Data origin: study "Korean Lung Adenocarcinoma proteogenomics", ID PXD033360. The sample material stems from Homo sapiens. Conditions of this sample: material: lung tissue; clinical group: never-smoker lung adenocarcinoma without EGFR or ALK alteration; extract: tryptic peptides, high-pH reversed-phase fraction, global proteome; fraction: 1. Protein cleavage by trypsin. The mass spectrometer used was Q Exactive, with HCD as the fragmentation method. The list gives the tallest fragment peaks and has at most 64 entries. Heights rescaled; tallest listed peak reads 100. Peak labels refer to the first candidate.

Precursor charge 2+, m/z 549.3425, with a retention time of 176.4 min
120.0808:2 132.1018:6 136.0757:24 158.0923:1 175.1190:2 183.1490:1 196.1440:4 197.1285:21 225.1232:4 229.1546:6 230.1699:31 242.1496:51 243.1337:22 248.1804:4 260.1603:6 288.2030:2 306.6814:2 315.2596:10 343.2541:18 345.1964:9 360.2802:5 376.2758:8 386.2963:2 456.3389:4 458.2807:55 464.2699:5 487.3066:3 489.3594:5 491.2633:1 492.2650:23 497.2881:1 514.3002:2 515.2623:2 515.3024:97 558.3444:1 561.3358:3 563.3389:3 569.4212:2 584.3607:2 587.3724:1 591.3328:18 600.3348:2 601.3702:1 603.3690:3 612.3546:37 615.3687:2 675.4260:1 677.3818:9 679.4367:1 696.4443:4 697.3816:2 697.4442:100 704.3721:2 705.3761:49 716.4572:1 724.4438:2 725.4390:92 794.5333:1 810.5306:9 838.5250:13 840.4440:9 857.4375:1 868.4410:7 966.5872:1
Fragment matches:
132.1018	y1
260.1603	y2
343.2541	b1
458.2807	b2
515.3024	b3
612.3546	b4
725.4390	b5
838.5250	b6
966.5872	b7
242.1496	y2-18
243.1337	y2-17
497.2881	b3-18
315.2596	a1
487.3066	a3
584.3607	a4
697.4442	a5
810.5306	a6
230.1699	whole tag
First choice: [TMT6plex]-LDGPILQI (99%)
Elemental formula: C48[13C]4H89N10[15N]O14; Backbone bonds with an ion: 7 of 7; Neutral mass: 1096.670 Da; Peptide ends: one end was not made by the enzyme; Order taken from the database: none